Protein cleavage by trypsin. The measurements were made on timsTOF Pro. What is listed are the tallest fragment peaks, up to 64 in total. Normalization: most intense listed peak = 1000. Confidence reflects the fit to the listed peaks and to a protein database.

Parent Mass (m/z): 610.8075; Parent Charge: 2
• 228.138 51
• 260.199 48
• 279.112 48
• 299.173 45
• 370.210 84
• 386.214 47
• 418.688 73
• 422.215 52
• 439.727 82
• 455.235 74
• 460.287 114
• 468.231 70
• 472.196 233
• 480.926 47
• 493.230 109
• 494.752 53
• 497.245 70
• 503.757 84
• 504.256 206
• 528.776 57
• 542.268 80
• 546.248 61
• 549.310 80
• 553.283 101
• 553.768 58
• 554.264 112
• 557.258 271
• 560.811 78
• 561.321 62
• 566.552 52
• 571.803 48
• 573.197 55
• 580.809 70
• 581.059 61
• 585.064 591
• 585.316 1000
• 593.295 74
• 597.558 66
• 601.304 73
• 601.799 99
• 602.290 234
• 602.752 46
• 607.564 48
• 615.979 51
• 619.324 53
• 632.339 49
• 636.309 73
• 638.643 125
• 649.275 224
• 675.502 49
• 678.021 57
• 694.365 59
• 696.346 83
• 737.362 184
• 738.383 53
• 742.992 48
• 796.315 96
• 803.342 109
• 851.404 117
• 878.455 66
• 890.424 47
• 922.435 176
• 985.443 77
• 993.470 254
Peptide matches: {"INAANTGQFER": "secure, 99%"}
Formula: C51H81N17O18; Monoisotopic mass: 1219.5945 Da; Mass error: +4.8 ppm; Explained intensity: 21%; Cleavages seen: 6 of 10; Neutral mass: 1219.600 Da
Fragment matches: 993.470 [y9], 602.290 [prec-17^2+], 737.362 [y6], 922.435 [y8], 851.404 [y7], 554.264 [y10^2+], 601.799 [prec-18^2+], 370.210 [b4], 636.309 [y5], 497.245 [y9^2+], 228.138 [b2], 299.173 [b3]